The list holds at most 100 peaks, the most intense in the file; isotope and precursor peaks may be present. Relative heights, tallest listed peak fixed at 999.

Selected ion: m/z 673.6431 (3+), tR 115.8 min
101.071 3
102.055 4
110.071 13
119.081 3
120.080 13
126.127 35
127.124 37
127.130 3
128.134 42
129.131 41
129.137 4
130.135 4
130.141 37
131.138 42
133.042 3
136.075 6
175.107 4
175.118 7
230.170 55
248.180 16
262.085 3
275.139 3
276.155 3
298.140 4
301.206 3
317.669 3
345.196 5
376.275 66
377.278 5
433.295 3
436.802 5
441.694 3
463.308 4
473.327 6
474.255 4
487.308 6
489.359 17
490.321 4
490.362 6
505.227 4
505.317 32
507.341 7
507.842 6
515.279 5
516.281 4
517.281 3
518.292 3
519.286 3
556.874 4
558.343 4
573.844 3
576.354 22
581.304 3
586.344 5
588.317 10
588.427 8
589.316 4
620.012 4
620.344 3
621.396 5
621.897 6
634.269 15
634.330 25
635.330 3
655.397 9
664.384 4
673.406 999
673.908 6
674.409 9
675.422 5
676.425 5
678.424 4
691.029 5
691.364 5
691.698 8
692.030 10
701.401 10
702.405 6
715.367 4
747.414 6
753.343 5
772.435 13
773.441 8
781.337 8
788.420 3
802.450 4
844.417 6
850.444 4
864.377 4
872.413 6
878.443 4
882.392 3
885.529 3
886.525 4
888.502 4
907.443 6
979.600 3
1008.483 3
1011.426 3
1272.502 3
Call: [TMT6plex]-N[Deamidated]C[Carbamidomethyl]EFTETC[Carbamidomethyl]LPSQFR [99%]
Mods: a TMT 6/10/11-plex tag on the N-terminus, deamidation on N1, carbamidomethylation on C2 and carbamidomethylation on C8
Precursor mass error: -0.1 ppm
Share of listed intensity explained: 22%
Bonds covered: 10 of 13
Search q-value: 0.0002
Organism: Felis catus
Matched peaks: 101.07 = imm(Q); 102.06 = imm(E); 120.08 = imm(F); 126.13 = reporter; 127.12 = reporter; 127.13 = reporter; 128.13 = reporter; 129.13 = reporter; 129.14 = reporter; 130.14 = reporter; 130.14 = reporter; 131.14 = reporter; 133.04 = imm(C(cam)); 175.12 = y1; 230.17 = cleaved tag; 317.67 = y5++; 345.20 = b1; 505.23 = b2; 634.27 = b3; 634.33 = y5; 635.33 = y5 isotope; 747.41 = y6; 753.34 = a4; 781.34 = b4; 864.38 = b5-H2O; 882.39 = b5; 907.44 = y7; 1008.48 = y8; 1011.43 = b6; 1272.50 = b8

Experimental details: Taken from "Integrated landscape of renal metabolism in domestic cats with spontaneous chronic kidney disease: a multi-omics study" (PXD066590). Organism: Felis catus. The sample: material: kidney cortex. The sample was digested using trypsin. For these measurements the instrument was Orbitrap Fusion Lumos.